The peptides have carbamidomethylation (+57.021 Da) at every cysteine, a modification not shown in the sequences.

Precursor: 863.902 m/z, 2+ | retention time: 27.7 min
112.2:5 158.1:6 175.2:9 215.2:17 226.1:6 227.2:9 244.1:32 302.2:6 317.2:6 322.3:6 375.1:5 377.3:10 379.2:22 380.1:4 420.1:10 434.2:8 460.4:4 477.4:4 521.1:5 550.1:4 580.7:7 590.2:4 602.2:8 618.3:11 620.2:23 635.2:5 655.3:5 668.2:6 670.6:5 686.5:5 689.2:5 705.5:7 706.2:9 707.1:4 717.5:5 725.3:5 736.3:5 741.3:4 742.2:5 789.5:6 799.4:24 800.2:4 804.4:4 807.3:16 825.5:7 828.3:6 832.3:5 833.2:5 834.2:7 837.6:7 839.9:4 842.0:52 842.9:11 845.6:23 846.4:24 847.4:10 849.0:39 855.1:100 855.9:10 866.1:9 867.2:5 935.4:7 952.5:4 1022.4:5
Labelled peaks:
  158.1 y1-NH3
  175.2 y1
  215.2 y2-NH3
  226.1 b2-H2O
  227.2 b2-NH3
  244.1 b2
  302.2 y3-NH3
  317.2 a3
  420.1 y4
  590.2 a6
  618.3 b6
  620.2 y13^2+
  689.2 y8-NH3
  706.2 y8
  707.1 y8 isotope
  789.5 y9-H2O
  807.3 y9
  855.1 parent-H2O^2+
  935.4 y10
  1022.4 y11
Assignment: SRTGSESSQTGASATSGR, 0.99
Modified residues: none | Intensity explained: 42% | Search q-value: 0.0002 | Protein match: Eukaryotic translation initiation factor 4B (Eif4b, Q8BGD9) | Residues: 418-435 | Species: Mus musculus | Observed mass: 1725.789 Da

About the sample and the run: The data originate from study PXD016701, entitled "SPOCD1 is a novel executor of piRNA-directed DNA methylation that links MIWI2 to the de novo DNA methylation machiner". Sample source (organism): Mus musculus. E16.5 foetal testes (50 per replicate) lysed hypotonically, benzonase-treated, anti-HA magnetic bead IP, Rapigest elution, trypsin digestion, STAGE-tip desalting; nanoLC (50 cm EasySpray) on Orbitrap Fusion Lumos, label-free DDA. Sample conditions: material: foetal testis; time: embryonic day 16.5; genotype: wild type; treatment: benzonase; extract: anti-HA immunoprecipitation. The proteins were cleaved with trypsin. Spectra from Orbitrap Fusion Lumos, fragmentation method HCD. MS2 resolution: low (0.5 m/z tolerance).